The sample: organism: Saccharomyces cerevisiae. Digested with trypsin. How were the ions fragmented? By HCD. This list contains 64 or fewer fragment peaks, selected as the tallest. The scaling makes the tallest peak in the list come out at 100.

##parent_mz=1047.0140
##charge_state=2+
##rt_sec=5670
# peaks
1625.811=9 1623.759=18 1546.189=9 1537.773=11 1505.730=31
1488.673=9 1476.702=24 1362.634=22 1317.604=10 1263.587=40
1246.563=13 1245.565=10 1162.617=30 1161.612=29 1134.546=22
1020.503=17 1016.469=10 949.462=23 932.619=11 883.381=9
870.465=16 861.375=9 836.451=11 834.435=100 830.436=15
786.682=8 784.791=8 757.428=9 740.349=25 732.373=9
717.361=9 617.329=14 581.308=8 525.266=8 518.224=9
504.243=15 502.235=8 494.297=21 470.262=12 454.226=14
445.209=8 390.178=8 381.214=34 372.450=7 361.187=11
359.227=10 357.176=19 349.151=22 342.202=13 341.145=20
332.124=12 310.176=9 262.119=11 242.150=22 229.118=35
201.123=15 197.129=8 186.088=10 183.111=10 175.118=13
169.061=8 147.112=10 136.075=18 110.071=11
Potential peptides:
- IDLQFNVENADPNEIAYK | high
Formula: C93H141N23O32; Calculated mass: 2092.0113 Da; Mass error: +1.0 ppm; Matched intensity: 59%; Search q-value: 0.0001; Measured neutral mass: 2092.013 Da; Order taken from the database: I1-D2, N6-V7, P12-E14
Fragment ions:
* 834.435 = y7
* 1263.587 = y11
* 229.118 = b2
* 381.214 = y3
* 1476.702 = y13
* 949.462 = y8
* 242.150 = LQ internal
* 1134.546 = y10
* 494.297 = y4
* 341.145 = PNE internal
* 357.176 = DLQ internal
* 1623.759 = y14
* 136.075 = Imm-Y
* 1020.503 = y9
* 201.123 = a2
* 830.436 = b7
* 504.243 = DLQF internal
* 454.226 = PNEI internal
* 617.329 = b5
* 1246.563 = y11-NH3
* 342.202 = b3
* 470.262 = b4
* 361.187 = FNV internal
* 262.119 = FN internal
* 186.088 = NA internal
* 147.112 = y1
* 1245.565 = y11-H2O
* 310.176 = y2
* 525.266 = PNEIA internal
* 390.178 = QFN internal
* 502.235 = y9-NH3^2